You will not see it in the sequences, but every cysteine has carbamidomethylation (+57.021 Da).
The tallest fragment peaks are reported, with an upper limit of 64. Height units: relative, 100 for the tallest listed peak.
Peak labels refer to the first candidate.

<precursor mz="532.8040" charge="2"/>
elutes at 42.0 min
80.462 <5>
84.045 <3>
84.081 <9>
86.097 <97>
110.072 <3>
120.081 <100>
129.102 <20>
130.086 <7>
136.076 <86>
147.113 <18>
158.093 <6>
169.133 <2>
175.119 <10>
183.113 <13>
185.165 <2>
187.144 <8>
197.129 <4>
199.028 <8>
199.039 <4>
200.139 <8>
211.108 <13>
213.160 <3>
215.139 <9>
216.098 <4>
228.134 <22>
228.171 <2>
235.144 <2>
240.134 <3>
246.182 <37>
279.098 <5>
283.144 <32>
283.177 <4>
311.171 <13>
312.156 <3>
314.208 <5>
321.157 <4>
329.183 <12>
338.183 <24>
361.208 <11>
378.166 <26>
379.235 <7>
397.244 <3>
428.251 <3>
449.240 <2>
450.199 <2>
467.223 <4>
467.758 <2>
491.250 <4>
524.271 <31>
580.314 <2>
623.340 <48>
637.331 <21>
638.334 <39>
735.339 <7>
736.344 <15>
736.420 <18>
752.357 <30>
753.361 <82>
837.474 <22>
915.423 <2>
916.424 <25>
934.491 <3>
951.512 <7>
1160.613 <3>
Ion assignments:
y1 +K 147.11
y2 +V 246.18
y3 +D 361.21
y4 +Y 524.27
y5 +V 623.34
y6 +I 736.42
y7 +T 837.47
y8 +N 951.51
b2 +LN 228.13
b3 +T 329.18
y1-H2O 129.10
y1-NH3 130.09
y2-H2O 228.17
y8-NH3 934.49
b2-NH3 211.11
b3-H2O 311.17
b3-NH3 312.16
a2 200.14
IV-CO internal 185.17
TI-CO internal 187.14
TI-H2O internal 197.13
IV internal 213.16
TI internal 215.14
NT internal 216.10
YD internal 279.10
TIV internal 314.21
VYD internal 378.17
NTIV internal 428.25
IVYD internal 491.25
immonium K-NH3 84.08
immonium L/I 86.10
immonium Y 136.08
Assignment: LNTIVYDVK (prob. 99%)
Monoisotopic mass: 1063.5914 Da; Precursor mass error: +2.0 ppm; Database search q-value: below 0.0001; Precursor neutral mass: 1063.593 Da
Likely interfering peptide: FYDGIEYR [z=2] - y1 175.12, y2 338.18, y3 467.22, y5 637.33, y6 752.36, y7 915.42

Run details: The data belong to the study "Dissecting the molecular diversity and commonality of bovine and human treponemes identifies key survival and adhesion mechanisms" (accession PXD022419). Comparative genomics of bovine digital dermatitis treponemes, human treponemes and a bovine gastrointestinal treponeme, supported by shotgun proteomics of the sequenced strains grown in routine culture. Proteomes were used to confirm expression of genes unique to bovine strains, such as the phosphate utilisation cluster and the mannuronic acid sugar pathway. Digested with trypsin. The mass spectrometer used for acquisition was Q Exactive.